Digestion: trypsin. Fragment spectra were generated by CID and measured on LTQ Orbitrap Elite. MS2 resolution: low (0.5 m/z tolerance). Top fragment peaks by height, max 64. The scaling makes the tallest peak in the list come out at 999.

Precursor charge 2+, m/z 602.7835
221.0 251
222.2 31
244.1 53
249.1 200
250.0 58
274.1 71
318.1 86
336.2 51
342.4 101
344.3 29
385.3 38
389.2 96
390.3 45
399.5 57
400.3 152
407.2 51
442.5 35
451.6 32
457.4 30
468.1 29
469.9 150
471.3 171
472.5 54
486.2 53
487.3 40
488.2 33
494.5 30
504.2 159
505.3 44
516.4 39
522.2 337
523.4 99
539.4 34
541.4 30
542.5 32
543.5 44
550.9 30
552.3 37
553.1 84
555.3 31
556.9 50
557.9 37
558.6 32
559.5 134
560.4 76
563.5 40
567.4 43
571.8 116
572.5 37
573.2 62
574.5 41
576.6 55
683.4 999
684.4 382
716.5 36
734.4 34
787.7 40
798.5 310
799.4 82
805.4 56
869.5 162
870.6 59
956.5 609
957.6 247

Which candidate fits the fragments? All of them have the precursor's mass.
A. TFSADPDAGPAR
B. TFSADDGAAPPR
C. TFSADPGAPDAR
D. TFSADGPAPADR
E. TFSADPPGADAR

A (TFSADPDAGPAR). Counting the matched b and y ions gives 15 for A, 11 for B, 11 for C, 11 for D and 12 for E.

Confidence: 0.99
Marked peaks:
683.4	y_7+
956.5	y_10+
684.4	y_7+ isotope
522.2	b_5+
798.5	y_8+
221.0	a_2+
957.6	y_10+ isotope
249.1	b_2+
471.3	y_5+
869.5	y_9+
504.2	b_5-H2O+
400.3	y_4+
469.9	y_10-H2O++
342.4	y_7++
523.4	b_5+ isotope
389.2	b_4-H2O+
318.1	b_3-H2O+
799.4	y_8+ isotope
870.6	y_9+ isotope
805.4	b_8+
472.5	y_5+ isotope
336.2	b_3+
407.2	b_4+
505.3	b_5-H2O+ isotope
552.3	y_11++
734.4	b_7+